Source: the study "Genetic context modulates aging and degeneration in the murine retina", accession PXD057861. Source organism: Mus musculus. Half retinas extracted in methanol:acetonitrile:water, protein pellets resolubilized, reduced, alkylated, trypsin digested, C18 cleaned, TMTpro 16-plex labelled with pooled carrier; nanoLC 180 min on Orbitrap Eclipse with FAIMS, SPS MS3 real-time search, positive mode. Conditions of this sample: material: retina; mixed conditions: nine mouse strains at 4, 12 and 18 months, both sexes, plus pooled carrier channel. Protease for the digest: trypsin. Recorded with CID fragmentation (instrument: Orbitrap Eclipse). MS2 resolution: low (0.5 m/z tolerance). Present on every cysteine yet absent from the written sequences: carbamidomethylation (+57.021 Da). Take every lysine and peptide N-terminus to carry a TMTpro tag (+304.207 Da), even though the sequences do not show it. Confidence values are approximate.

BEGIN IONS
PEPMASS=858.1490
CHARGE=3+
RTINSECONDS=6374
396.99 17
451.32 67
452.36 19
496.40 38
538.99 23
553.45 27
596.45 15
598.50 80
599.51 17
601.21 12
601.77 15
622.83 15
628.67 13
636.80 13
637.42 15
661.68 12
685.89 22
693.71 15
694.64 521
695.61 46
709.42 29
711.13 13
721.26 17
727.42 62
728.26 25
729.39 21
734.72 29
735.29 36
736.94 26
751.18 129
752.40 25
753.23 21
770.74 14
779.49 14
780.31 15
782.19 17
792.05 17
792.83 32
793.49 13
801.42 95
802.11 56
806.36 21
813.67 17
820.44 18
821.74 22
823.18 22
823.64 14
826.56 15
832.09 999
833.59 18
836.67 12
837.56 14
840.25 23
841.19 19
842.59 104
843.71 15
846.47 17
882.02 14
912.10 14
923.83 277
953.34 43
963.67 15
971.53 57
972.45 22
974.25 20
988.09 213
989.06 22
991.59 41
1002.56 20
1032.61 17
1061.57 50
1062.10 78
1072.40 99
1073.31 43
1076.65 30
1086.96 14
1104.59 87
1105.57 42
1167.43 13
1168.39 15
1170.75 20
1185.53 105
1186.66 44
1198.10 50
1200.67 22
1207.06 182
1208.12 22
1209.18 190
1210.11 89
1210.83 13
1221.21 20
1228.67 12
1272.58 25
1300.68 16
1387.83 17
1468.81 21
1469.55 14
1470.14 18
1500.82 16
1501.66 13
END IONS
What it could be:
1. RLFVGNLPADITEDEFK	0.99
PTMs: only the fixed ones
Formula: C105[13C]14H188N24[15N]4O34
Theoretical neutral mass: 2571.4194 Da
Mass error: +2.2 ppm
Measured neutral mass: 2571.425 Da
Peak annotations: 694.64 b10++, 923.83 b14++, 988.09 b15++, 751.18 b11++, 1185.53 y7, 842.59 y4, 1072.40 y6, 801.42 b12++, 1104.59 b7, 598.50 y2, 451.32 y1, 727.42 y3, 971.53 y5, 1061.57 b16++, 1186.66 y7 13C, 1073.31 y6 13C, 1105.57 b7 13C, 991.59 b6, 496.40 b6++, 709.42 y3-H2O, 728.26 y3 13C, 1272.58 b9, 972.45 y5 13C, 1468.81 y10, 452.36 y1 13C, 599.51 y2 13C, 843.71 y4 13C